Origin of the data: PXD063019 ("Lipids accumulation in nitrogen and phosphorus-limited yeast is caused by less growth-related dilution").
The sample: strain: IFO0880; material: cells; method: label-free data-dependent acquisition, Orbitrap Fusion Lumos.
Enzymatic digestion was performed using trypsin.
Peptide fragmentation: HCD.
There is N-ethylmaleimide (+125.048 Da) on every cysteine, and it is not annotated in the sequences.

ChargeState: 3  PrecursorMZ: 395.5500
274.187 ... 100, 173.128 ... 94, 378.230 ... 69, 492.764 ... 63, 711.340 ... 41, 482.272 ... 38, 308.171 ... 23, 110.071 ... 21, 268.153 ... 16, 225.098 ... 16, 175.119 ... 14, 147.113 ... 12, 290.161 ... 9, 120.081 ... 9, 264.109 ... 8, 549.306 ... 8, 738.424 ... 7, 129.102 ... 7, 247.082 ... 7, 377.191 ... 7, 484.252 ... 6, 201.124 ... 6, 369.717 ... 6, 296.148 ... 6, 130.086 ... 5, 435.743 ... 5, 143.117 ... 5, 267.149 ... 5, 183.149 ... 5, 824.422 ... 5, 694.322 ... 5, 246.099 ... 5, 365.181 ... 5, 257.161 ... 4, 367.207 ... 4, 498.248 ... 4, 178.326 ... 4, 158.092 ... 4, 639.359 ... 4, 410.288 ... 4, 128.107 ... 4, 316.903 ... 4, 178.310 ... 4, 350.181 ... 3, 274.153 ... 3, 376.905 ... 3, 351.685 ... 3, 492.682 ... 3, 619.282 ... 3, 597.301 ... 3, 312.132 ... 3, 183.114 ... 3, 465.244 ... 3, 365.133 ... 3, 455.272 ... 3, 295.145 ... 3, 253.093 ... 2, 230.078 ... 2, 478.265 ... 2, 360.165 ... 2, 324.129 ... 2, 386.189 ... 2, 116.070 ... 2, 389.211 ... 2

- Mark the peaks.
  y1+	175.119
y2+	274.187
y3+	389.211
y6++	378.230
y7++	435.743
y8++	492.764
y9++	549.306
b2+	201.124
y1-NH3+	158.092
y2-NH3+	257.161
y6-NH3+	738.424
y6-NH3++	369.717
y8-NH3++	484.252
b2-H2O+	183.114
a2+	173.128
internal ND	230.078
internal DPIR	482.272

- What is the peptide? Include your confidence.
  {"SLNDPIRDVR": 0.99}